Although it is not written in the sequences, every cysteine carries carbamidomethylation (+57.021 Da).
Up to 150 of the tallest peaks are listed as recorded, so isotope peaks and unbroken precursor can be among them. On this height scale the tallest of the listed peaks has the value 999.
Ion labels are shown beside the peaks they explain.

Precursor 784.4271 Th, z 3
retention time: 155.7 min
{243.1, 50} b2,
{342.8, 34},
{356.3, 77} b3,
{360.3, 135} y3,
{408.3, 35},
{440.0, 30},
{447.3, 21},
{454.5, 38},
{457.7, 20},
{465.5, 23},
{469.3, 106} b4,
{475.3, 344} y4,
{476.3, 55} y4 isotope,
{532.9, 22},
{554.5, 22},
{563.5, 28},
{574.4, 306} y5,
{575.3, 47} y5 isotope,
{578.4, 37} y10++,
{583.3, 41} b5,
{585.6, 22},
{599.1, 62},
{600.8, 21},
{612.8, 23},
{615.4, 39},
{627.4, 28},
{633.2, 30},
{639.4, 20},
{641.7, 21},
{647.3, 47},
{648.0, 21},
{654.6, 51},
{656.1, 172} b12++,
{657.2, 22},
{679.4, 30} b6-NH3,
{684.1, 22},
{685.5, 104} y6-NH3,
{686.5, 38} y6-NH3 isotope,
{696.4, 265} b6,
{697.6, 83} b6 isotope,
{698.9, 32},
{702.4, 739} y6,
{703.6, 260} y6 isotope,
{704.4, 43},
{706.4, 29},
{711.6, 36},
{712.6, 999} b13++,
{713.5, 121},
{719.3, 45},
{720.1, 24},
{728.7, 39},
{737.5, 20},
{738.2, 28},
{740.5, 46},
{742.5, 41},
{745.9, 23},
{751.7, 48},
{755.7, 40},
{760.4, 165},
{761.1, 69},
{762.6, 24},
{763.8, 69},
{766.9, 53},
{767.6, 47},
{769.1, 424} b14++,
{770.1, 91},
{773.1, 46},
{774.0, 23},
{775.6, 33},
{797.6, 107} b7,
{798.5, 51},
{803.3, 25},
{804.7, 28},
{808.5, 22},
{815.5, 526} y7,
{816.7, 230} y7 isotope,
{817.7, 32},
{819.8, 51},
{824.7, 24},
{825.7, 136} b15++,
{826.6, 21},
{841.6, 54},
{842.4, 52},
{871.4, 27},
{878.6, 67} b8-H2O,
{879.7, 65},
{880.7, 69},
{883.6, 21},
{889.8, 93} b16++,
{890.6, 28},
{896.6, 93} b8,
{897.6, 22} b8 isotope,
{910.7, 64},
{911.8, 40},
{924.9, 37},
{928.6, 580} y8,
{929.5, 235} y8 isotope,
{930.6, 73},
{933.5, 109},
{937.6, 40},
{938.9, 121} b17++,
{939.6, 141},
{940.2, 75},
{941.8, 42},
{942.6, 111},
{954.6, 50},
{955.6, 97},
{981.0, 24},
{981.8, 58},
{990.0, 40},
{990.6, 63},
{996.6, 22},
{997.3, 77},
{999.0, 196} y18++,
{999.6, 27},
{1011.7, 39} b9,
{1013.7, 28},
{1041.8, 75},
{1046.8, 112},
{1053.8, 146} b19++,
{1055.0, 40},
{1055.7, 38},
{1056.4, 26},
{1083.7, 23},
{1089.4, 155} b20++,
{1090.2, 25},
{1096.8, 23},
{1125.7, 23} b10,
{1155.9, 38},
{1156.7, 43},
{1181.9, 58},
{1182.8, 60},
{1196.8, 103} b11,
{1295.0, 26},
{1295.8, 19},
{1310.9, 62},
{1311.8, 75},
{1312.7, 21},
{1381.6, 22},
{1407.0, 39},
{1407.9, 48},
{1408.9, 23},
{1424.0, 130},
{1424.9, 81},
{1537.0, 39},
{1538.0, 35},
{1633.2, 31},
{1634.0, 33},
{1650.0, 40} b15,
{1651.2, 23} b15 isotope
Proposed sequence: NQIINLTVDNANILIQVDNAR (prob. 99%)
Monoisotopic mass: 2350.2605 Da | Error: -0.4 ppm | Matched intensity: 59% | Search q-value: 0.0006 | Order taken from the database: N1-Q2

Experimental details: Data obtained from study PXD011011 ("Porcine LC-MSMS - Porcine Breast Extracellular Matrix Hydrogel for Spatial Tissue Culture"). Organism: Sus scrofa domesticus. Sample details: material: decellularized breast fatty tissue extracellular matrix. The enzyme used for digestion was trypsin. Analysis was carried out on LTQ Orbitrap Elite. Fragments were measured at unit resolution, so match them within 0.5 m/z.